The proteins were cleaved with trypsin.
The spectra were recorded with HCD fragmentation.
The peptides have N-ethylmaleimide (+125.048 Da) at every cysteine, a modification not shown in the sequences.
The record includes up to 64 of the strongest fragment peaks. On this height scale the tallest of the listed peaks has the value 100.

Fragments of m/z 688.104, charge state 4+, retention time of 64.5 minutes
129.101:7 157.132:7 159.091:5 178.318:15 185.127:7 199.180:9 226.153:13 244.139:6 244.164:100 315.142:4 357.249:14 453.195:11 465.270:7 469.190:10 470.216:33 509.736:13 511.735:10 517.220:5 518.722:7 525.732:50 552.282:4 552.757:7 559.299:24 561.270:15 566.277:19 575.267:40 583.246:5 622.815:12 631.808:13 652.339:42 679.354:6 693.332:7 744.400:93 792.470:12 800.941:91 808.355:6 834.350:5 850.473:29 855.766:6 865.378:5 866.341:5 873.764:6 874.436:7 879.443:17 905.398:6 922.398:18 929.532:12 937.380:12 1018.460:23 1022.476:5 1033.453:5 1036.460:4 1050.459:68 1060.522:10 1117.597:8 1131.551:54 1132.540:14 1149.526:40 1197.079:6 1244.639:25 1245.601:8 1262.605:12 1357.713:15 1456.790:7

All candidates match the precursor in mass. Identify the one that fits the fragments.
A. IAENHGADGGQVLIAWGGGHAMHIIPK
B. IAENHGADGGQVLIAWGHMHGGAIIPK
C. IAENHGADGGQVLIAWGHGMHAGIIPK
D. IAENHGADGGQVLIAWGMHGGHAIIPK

Candidate D, IAENHGADGGQVLIAWGMHGGHAIIPK.

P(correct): 0.99
Assigned peaks:
244.164	y2
357.249	y3
792.470	y8
929.532	y9
465.270	y9 2+
1117.597	y11
559.299	y11 2+
652.339	y12 2+
744.400	y14 2+
800.941	y15 2+
850.473	y16 2+
855.766	y25 3+
879.443	y26 3+
185.127	b2
693.332	b7
808.355	b8
865.378	b9
922.398	b10
1050.459	b11
525.732	b11 2+
1149.526	b12
575.267	b12 2+
1262.605	b13
631.808	b13 2+
1197.079	b24 2+
129.101	y1-H2O
226.153	y2-H2O
453.195	b10-NH3 2+
517.220	b11-NH3 2+
157.132	a2
315.142	int(AWG)
159.091	imm. W